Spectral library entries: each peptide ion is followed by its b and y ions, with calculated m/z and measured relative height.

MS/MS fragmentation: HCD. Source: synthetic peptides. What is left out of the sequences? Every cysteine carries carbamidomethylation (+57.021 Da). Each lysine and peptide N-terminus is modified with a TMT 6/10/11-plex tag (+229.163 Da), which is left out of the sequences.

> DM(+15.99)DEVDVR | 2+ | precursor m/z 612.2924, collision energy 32
175.119  6% "y1+";
274.187  100% "y2+";
345.197  3% "b1+";
488.283  2% "y4+";
607.260  4% "b3+";
617.325  5% "y5+";
736.302  3% "b4+";
835.370  1% "b5+";
950.397  37% "b6+";
1049.466  1% "b7+"

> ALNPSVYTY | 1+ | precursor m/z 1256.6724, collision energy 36
283.129  3% "y2+";
301.207  71% "b1+";
414.291  58% "b2+";
528.334  100% "b3+";
625.387  14% "b4+";
712.419  47% "b5+";
729.345  1% "y6+";
811.488  15% "b6+";
974.551  5% "b7+";
1075.599  1% "b8+"

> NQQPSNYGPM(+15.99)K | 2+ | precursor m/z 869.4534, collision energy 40
344.213  56% "b1+";
376.276  39% "y1+";
472.272  79% "b2+";
600.330  100% "b3+";
620.364  7% "y3+";
677.385  8% "y4+";
697.383  3% "b4+";
784.415  8% "b5+";
840.449  3% "y5+";
898.458  24% "b6+";
954.492  2% "y6+";
1061.521  10% "b7+";
1118.543  9% "b8+";
1138.576  4% "y8+"

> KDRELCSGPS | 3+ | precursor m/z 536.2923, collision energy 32
106.050  8% "y1+";
203.103  48% "y2+";
260.124  8% "y3+";
294.218  2% "b1++";
347.156  2% "y4+";
351.731  13% "b2++";
429.782  3% "b3++";
494.303  6% "b4++";
550.845  5% "b5++";
630.860  6% "b6++";
674.376  17% "b7++";
702.887  100% "b8++";
905.415  4% "y8+"

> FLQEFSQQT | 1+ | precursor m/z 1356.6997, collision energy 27
248.124  1% "y2+";
376.183  1% "y3+";
377.239  17% "b1+";
463.215  1% "y4+";
490.323  26% "b2+";
610.283  2% "y5+";
618.381  45% "b3+";
739.326  1% "y6+";
747.424  84% "b4+";
867.384  4% "y7+";
894.492  83% "b5+";
980.468  5% "y8+";
981.524  54% "b6+";
1109.583  69% "b7+";
1237.641  100% "b8+"

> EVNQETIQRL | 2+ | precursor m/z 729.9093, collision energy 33
288.203  11% "y2+";
359.213  83% "b1+";
416.262  17% "y3+";
458.281  44% "b2+";
529.346  11% "y4+";
572.324  28% "b3+";
630.393  50% "y5+";
664.362  100% "b9++";
700.383  39% "b4+";
759.436  17% "y6+";
829.425  61% "b5+";
887.495  11% "y7+";
930.473  61% "b6+";
1001.537  33% "y8+";
1043.557  28% "b7+";
1100.606  44% "y9+";
1171.616  17% "b8+"

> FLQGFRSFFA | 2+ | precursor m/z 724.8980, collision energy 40
237.123  36% "y2+";
377.239  100% "b1+";
489.790  27% "b6++";
490.323  53% "b2+";
533.306  11% "b7++";
606.840  11% "b8++";
618.381  57% "b3+";
627.325  11% "y5+";
675.403  61% "b4+";
680.374  12% "b9++";
774.393  6% "y6+";
822.471  33% "b5+";
831.415  24% "y7+";
959.473  23% "y8+";
1072.557  36% "y9+"

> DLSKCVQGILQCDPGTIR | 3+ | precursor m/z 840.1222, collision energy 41
175.119  14% "y1+";
288.203  2% "y2+";
345.197  14% "b1+";
446.272  1% "y4+";
451.789  3% "b4++";
458.281  4% "b2+";
531.805  10% "b5++";
543.325  100% "y5+";
581.339  7% "b6++";
645.368  11% "b7++";
673.879  19% "b8++";
730.421  6% "b9++";
786.963  3% "b10++";
850.992  1% "b11++";
988.521  1% "b13++";
1059.525  1% "y9+";
1062.602  1% "b5+"

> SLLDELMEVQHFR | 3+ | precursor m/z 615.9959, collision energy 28
175.119  12% "y1+";
230.127  4% "y3++";
322.187  20% "y2+";
343.690  8% "y5++";
408.212  10% "y6++";
430.286  12% "b2+";
459.246  32% "y3+";
473.732  22% "y7++";
530.274  9% "y8++";
543.370  17% "b3+";
587.305  50% "y4+";
594.795  5% "y9++";
658.397  40% "b4+";
686.373  38% "y5+";
762.900  5% "b11++";
787.440  100% "b5+";
815.416  50% "y6+";
836.434  4% "b12++";
900.524  64% "b6+";
946.456  39% "y7+";
1031.564  10% "b7+";
1160.607  13% "b8+"

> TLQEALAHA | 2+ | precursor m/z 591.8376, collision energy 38
227.114  100% "y2+";
298.151  21% "y3+";
331.218  10% "b1+";
411.235  3% "y4+";
444.302  14% "b2+";
482.272  2% "y5+";
547.314  5% "b8++";
572.361  18% "b3+";
701.403  44% "b4+";
772.440  77% "b5+";
885.524  54% "b6+";
956.561  45% "b7+"

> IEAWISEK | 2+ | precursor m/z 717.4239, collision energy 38
343.254  68% "b1+";
376.276  64% "y1+";
472.297  97% "b2+";
505.318  26% "y2+";
543.334  96% "b3+";
592.350  100% "y3+";
705.434  63% "y4+";
729.413  84% "b4+";
842.497  46% "b5+";
891.514  50% "y5+";
929.529  15% "b6+";
962.551  40% "y6+";
1058.572  12% "b7+";
1091.593  48% "y7+"

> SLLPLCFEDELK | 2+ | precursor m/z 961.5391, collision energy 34
317.202  19% "b1+";
376.276  45% "y1+";
430.286  64% "b2+";
489.360  16% "y2+";
543.370  100% "b3+";
618.402  29% "y3+";
640.423  2% "b4+";
690.358  6% "y9++";
733.429  10% "y4+";
746.900  4% "y10++";
753.507  8% "b5+";
862.472  10% "y5+";
913.538  4% "b6+";
1009.540  8% "y6+";
1060.606  2% "b7+";
1169.571  7% "y7+";
1189.649  4% "b8+";
1304.676  4% "b9+";
1379.708  39% "y9+";
1433.718  3% "b10+";
1492.792  4% "y10+"